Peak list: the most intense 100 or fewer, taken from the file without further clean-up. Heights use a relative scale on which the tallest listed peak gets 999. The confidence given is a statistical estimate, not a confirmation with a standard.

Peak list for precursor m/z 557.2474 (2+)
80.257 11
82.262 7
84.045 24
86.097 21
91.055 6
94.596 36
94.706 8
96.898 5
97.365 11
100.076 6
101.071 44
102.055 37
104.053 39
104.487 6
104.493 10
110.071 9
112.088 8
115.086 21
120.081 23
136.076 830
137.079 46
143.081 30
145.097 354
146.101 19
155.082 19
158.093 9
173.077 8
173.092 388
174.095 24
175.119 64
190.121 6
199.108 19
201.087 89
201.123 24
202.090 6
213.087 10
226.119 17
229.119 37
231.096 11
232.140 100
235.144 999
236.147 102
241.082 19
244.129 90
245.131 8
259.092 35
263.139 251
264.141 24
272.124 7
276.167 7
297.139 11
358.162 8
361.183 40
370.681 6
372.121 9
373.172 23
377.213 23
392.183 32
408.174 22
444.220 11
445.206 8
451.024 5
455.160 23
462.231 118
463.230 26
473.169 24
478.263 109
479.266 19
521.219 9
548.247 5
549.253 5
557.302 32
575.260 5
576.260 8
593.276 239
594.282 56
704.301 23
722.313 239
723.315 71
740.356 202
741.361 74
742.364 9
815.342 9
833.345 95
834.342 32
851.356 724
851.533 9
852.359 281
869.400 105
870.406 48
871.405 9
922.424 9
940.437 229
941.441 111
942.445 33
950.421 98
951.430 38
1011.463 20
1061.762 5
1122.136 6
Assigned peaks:
| m/z | ion |
|---|---|
| 175.119 | y_1 +R |
| 232.140 | y_2 +G |
| 361.183 | y_3 +E |
| 462.231 | y_4 +T |
| 593.276 | y_5 +M |
| 297.139 | y_5++ |
| 722.313 | y_6 +E |
| 851.356 | y_7 +E |
| 950.421 | y_8 +V |
| 263.139 | b_2 +YV |
| 392.183 | b_3 +E |
| 521.219 | b_4 +E |
| 158.093 | y_1-NH3 |
| 444.220 | y_4-H2O |
| 445.206 | y_4-NH3 |
| 575.260 | y_5-H2O |
| 704.301 | y_6-H2O |
| 833.345 | y_7-H2O |
| 235.144 | a_2 |
| 548.247 | p-H2O++ |
| 201.123 | int. VE-CO |
| 213.087 | int. TE-H2O |
| 229.119 | int. VE |
| 231.096 | int. TE |
| 241.082 | int. EE-H2O |
| 259.092 | int. EE |
| 358.162 | int. VEE |
| 84.045 | E-H2O immonium |
| 102.055 | E immonium |
| 104.053 | M immonium |
| 112.088 | R-NH3 immonium |
| 136.076 | Y immonium |
| 137.079 | Y immonium iso1 |
| 236.147 | a_2 iso1 |
| 264.141 | b_2 iso1 |
| 463.230 | y_4 iso1 |
| 594.282 | y_5 iso1 |
| 723.315 | y_6 iso1 |
| 834.342 | y_7-H2O iso1 |
| 852.359 | y_7 iso1 |
| 951.430 | y_8 iso1 |
Candidate peptides:
  YVEEMTEGR [99%]
Elemental formula: C46H72N12O18S
Calculated monoisotopic mass: 1112.4808 Da
Bond coverage: 8 of 8
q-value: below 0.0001
From protein: TRAP dicarboxylate transporter-DctP subunit (Pden_0193, A1AYG5)
Taxon: Paracoccus denitrificans
Likely interfering peptide: TAAEFDTTTR [z=2] - b_2 173.092, b_3 244.129, y_2 276.167, b_4 373.172, y_3 377.213, y_4 478.263, y_6 740.356, y_7 869.400, y_8 940.437

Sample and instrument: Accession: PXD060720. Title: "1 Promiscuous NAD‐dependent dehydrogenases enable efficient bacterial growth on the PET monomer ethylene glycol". Derived from Paracoccus denitrificans SD1. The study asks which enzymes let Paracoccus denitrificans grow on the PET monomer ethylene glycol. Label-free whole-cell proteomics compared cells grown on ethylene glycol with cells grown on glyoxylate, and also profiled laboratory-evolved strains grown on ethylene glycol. Enzyme used for proteolysis: trypsin. MS/MS on Orbitrap Exploris 480, fragmentation by HCD.